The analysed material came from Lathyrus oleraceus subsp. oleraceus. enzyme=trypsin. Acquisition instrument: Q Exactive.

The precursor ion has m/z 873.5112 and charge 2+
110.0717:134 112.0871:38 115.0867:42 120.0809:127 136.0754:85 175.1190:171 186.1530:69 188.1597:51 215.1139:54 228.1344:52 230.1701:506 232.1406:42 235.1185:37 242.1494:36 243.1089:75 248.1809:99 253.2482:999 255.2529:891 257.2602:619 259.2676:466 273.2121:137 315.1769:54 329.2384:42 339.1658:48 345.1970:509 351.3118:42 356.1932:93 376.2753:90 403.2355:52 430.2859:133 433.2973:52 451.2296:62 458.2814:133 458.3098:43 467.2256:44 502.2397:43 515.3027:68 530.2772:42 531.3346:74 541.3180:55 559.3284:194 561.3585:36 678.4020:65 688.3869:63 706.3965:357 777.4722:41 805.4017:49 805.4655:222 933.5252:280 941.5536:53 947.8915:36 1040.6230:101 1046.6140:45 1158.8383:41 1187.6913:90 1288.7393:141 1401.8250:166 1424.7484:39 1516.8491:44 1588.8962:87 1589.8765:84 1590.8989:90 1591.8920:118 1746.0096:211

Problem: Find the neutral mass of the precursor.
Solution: 1745.008 Da, i.e. (m/z − 1.00728) × 2.

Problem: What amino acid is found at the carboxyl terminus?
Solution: R (arginine).

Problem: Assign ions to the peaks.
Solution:
175.1190 y1
232.1406 y2
458.3098 y4
941.5536 y8
1040.6230 y9
1187.6913 y10
1288.7393 y11
1401.8250 y12
345.1970 b1
458.2814 b2
559.3284 b3
706.3965 b4
805.4655 b5
933.5252 b6
1046.6140 b7
215.1139 y2-NH3
541.3180 b3-H2O
688.3869 b4-H2O
430.2859 a2
531.3346 a3
678.4020 a4
777.4722 a5
1746.0096 p
356.1932 internal QLN
112.0871 imm. R-NH3
120.0809 imm. F
230.1701 intact tag

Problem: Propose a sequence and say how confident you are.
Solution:
* [TMT6plex]-DLTFVQLNQLIGR	near certain, 99%

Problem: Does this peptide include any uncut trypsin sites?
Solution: It has none.

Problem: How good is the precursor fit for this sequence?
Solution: Theoretical m/z = 873.5092, thus error = +2.3 ppm.